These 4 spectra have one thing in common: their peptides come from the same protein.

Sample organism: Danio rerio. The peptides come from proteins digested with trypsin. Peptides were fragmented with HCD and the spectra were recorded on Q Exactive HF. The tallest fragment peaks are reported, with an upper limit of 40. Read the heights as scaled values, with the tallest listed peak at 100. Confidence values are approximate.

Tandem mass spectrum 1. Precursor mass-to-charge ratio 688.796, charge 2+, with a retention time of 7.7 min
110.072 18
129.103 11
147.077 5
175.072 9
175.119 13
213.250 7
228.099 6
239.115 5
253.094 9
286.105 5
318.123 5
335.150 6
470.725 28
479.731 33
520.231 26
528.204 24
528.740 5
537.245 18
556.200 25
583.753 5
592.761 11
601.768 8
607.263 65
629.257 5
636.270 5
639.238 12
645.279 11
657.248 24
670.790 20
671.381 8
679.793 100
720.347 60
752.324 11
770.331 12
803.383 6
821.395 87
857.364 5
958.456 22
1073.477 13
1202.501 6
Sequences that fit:
#1 SSEDHTLSGQC[Carbamidomethyl]R, 0.99
Annotation:
  175.119 y1+
  335.150 y2+
  520.231 y4+
  607.263 y5+
  720.347 y6+
  821.395 y7+
  958.456 y8+
  479.731 y8++
  1073.477 y9+
  537.245 y9++
  601.768 y10++
  645.279 y11++
  175.072 b2+
  556.200 b5+
  657.248 b6+
  770.331 b7+
  857.364 b8+
  318.123 y2-NH3+
  803.383 y7-H2O+
  470.725 y8-H2O++
  592.761 y10-H2O++
  636.270 y11-H2O++
  286.105 b3-H2O+
  639.238 b6-H2O+
  752.324 b7-H2O+
  147.077 a2+
  528.204 a5+
  629.257 a6+
  679.793 p-H2O++
  239.115 int HT
  253.094 int DH
  110.072 immonium H

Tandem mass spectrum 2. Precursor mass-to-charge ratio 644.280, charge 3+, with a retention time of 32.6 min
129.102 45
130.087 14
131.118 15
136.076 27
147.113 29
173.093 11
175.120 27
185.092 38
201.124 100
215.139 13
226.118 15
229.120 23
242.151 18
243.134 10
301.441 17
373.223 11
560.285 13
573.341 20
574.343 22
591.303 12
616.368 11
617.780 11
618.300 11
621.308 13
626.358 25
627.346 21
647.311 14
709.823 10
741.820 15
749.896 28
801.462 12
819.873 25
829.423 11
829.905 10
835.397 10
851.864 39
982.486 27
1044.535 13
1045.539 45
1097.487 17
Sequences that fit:
#1 DLGYTM[Oxidation]HFDTSSGQAER, 0.99
Annotation:
  175.120 y1+
  560.285 y5+
  647.311 y6+
  835.397 y8+
  1097.487 y10+
  617.780 y11++
  741.820 y13++
  851.864 y15++
  229.120 b2+
  709.823 y13-CH4SO++
  201.124 a2+
  136.076 immonium Y

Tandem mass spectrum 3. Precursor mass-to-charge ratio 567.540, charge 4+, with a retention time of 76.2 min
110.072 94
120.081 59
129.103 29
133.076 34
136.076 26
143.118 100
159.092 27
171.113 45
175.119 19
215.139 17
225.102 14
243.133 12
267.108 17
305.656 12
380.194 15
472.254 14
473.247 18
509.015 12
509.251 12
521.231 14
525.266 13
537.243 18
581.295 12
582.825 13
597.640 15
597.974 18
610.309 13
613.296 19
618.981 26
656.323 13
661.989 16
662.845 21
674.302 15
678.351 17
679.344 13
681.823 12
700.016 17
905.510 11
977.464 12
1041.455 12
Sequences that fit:
#1 AVIEHELLHALGFYHM[Oxidation]QSR, 0.99
Annotation:
  175.119 y1+
  537.243 y4+
  674.302 y5+
  1041.455 y8+
  521.231 y8++
  613.296 y10++
  681.823 y11++
  618.981 y15+++
  661.989 y16+++
  171.113 b2+
  679.344 b6+
  905.510 b8+
  473.247 y4-CH4SO+
  610.309 y5-CH4SO+
  977.464 y8-CH4SO+
  581.295 y10-CH4SO++
  143.118 a2+
  215.139 int IE-CO
  243.133 int IE
  267.108 int EH
  380.194 int IEH
  110.072 immonium H
  120.081 immonium F
  136.076 immonium Y

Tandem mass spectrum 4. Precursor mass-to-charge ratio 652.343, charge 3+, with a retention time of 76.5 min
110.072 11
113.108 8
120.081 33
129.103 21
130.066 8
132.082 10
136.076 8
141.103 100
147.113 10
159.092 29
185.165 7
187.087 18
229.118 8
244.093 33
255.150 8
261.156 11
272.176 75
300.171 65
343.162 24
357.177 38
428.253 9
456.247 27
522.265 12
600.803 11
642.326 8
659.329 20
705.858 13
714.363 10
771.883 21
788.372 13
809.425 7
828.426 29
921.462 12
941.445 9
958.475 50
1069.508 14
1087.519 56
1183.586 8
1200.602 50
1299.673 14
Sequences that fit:
#1 IWLDQVIEGLEHNFNK, 0.90
Annotation:
  147.113 y1+
  261.156 y2+
  522.265 y4+
  659.329 y5+
  788.372 y6+
  958.475 y8+
  1087.519 y9+
  1200.602 y10+
  600.803 y10++
  1299.673 y11+
  714.363 y12++
  771.883 y13++
  828.426 y14++
  921.462 y15++
  300.171 b2+
  129.103 y1-H2O+
  941.445 y8-NH3+
  1069.508 y9-H2O+
  1183.586 y10-NH3+
  705.858 y12-NH3++
  272.176 a2+
  229.118 int LD
  244.093 int DQ
  343.162 int DQV
  357.177 int LDQ
  456.247 int LDQV
  110.072 immonium H
  120.081 immonium F
  159.092 immonium W

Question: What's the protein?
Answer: Meprin A, alpha (PABA peptide hydrolase), tandem duplicate 1 isoform X1 (mep1a.1, A0AC58I2X8).

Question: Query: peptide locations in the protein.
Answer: AVIEHELLHALGFYHMQSR (143-161), IWLDQVIEGLEHNFNK (170-185), SSEDHTLSGQCR (286-297), DLGYTMHFDTSSGQAER (298-314).

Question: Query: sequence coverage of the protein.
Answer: They cover 64 of 598 residues (11%).